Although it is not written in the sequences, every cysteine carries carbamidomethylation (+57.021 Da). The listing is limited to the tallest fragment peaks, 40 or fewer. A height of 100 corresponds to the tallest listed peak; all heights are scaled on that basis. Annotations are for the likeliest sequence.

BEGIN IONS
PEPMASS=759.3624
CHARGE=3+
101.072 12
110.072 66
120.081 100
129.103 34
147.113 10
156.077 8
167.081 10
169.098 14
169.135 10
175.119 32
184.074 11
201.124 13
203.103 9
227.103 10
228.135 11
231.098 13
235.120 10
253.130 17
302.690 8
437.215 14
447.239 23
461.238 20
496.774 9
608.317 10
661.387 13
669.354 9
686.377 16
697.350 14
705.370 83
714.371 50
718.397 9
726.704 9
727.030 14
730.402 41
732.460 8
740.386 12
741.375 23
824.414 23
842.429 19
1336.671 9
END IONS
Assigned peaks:
175.119: y1
608.317: y5
705.370: y6
842.429: y7
824.414: b8-H3PO4
1336.671: b13-H3PO4
726.704: parent-H3PO4³⁺
201.124: int(VT)
227.103: int(PE)
235.120: int(HP)
101.072: imm. Q
110.072: imm. H
120.081: imm. F
Best hit: ARGPEMLS(ph)PVTSQHPFQSAR, probability 90%
Share of listed intensity explained: 48%
Bonds covered: 4 of 19
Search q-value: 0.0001
Organism: Neurospora crassa
Measured neutral mass: 2275.065 Da

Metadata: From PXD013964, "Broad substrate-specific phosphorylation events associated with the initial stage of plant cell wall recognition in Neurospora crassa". The sample analysed here came from Neurospora crassa. Sample details: strain: FGSC 2489; genotype: wild type; medium: Vogel's salts, pre-grown on 2% sucrose; treatment: cellobiose; dose: 0.5%; time: 2 minute; extract: IMAC phosphopeptide enrichment. The digesting enzyme was trypsin. Acquisition instrument: Q Exactive.